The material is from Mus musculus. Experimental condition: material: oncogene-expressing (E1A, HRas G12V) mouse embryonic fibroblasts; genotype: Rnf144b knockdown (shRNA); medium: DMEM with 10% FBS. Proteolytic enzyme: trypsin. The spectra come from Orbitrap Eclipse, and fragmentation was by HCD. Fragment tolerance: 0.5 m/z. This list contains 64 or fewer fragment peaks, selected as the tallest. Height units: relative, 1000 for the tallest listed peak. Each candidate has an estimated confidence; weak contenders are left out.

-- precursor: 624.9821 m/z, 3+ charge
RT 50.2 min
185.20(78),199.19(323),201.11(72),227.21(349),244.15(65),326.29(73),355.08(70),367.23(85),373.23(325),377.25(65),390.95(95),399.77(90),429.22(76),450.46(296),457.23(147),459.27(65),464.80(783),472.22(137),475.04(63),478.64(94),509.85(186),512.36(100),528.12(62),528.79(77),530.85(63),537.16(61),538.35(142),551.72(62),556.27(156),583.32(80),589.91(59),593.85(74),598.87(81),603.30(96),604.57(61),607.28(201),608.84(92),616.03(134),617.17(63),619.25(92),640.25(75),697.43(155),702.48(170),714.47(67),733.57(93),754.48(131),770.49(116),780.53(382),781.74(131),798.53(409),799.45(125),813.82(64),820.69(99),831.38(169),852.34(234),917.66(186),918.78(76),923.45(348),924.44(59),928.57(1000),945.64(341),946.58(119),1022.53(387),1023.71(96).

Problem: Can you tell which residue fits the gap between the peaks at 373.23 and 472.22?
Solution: The interval measures 98.99 and matches valine (V), residue mass 99.07.

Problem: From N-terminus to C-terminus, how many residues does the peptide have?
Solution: The peptide is 17 residues long.

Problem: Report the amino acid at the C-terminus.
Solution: It is lysine (K).

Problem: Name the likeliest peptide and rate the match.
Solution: LRELAGGTFPEDDVPEK [confident, 99%]

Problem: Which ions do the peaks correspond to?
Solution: 373.23 = y3, 390.95 = b8-H2O++, 399.77 = b8++, 464.80 = y8++, 472.22 = y4, 512.36 = b4, 538.35 = y9++, 583.32 = b5, 619.25 = precursor-H2O+++, 640.25 = b6, 697.43 = b7, 702.48 = y6, 780.53 = b8-H2O, 798.53 = b8, 831.38 = y7, 928.57 = y8, 945.64 = b9, 946.58 = b9 isotope

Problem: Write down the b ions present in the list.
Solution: b4, b5, b6, b7, b8 and b9.